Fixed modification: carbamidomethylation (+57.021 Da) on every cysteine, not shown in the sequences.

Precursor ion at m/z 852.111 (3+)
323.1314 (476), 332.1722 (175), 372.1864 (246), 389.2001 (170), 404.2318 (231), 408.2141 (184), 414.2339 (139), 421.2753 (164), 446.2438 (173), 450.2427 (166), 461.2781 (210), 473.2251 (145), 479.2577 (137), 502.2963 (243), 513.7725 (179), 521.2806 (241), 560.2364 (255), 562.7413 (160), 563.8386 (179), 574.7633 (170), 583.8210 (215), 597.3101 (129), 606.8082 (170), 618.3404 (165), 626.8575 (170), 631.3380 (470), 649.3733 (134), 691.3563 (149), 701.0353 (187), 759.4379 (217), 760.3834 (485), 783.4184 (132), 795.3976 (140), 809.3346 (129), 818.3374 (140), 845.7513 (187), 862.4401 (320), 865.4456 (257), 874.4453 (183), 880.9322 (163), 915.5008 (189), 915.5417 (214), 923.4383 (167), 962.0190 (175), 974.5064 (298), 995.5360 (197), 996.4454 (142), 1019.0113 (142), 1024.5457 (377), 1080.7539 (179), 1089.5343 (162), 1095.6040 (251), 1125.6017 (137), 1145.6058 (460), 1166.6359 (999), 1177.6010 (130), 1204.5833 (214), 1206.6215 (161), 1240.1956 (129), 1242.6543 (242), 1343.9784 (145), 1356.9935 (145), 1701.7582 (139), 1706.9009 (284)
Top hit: (-17.03)-QNPLPILHGAAALADDLTEELQNK (90%)
Modified residues: cyclisation to pyroglutamate on the N-terminus; Explained intensity: 35%; Backbone bonds with an ion: 11 of 23; Protein's organism: Mus musculus; Neutral mass: 2553.311 Da; Residues whose order the peaks leave open: Q1-P3, L4-L7, H8-A10, L13-A14, L17-T18, L21-K24
Fragment annotation:
- 1166.6359: b(12)
- 760.3834: y(6)
- 323.1314: b(3)
- 631.3380: y(5)
- 1024.5457: b(10)
- 974.5064: y(8)
- 1095.6040: b(11)
- 372.1864: y(3)-NH3
- 502.2963: y(4)
- 759.4379: b(7)
- 583.8210: b(12)^2+
- 1204.5833: y(10)
- 1089.5343: y(9)
- 473.2251: LTEE internal

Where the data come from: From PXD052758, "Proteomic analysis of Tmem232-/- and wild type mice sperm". Species sampled: Mus musculus. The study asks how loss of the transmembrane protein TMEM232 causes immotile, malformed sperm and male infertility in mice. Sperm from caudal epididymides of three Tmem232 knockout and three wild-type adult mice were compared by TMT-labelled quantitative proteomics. The sample: material: sperm from caudal epididymis; time: 8 weeks old; multiplexed genotypes: Tmem232 knockout and wild type. Protease for the digest: trypsin. Instrument = timsTOF Pro. Fragments with a clear isotope pattern were recalculated as singly charged ions.